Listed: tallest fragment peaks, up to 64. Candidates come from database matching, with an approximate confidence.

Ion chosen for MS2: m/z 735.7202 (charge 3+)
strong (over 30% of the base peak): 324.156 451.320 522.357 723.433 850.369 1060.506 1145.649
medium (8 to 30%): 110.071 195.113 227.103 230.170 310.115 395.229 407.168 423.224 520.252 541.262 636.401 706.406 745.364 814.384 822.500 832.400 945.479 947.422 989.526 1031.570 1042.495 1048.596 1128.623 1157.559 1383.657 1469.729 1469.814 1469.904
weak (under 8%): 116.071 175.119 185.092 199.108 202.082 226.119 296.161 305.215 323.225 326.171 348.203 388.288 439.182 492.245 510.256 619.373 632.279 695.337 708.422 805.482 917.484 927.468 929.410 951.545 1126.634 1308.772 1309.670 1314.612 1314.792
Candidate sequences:
* IPHGDPQSLDPPEVSNAK(+304.21) (very high, 99%)
Theoretical neutral mass: 2204.1398 Da; Precursor mass error: -0.5 ppm; Matched intensity: 76%; Bond coverage: 13 of 17; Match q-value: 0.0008; Organism: Rattus norvegicus; Measured neutral mass: 2204.139 Da; Order taken from the database: I1-H3, G4-D5, P6-Q7
Peak annotations:
  110.071 imm. H
  195.113 internal PP
  199.108 internal PE-CO
  202.082 internal SN
  226.119 internal PQ
  227.103 internal PE
  305.215 cleaved tag
  310.115 internal HGD
  324.156 internal PPE
  326.171 internal LDP
  348.203 b3
  407.168 internal PHGD
  423.224 internal LDPP
  439.182 internal DPPE
  451.320 y1
  510.256 internal PPEVS
  520.252 b5
  522.357 y2
  541.262 internal PQSLD
  619.373 y3-NH3
  632.279 internal PHGDPQ
  636.401 y3
  706.406 y4-NH3
  723.433 y4
  745.364 b7
  805.482 y5-NH3
  814.384 b8-H2O
  822.500 y5
  832.400 b8
  917.484 a9
  927.468 b9-H2O
  945.479 b9
  951.545 y6
  1031.570 y7-NH3
  1042.495 b10-H2O
  1048.596 y7
  1060.506 b10
  1128.623 y8-NH3
  1145.649 y8
  1157.559 b11
  1383.657 b13

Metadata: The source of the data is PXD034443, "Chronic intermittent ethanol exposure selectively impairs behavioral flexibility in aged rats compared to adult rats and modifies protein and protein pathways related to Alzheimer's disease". Organism of origin: Rattus norvegicus. Sample conditions: material: hippocampus; time: young adult (8 weeks old at start); tmt mix: ethanol gavage and water gavage rats; fraction: 10. Cleaved with trypsin. Measured on Q Exactive HF.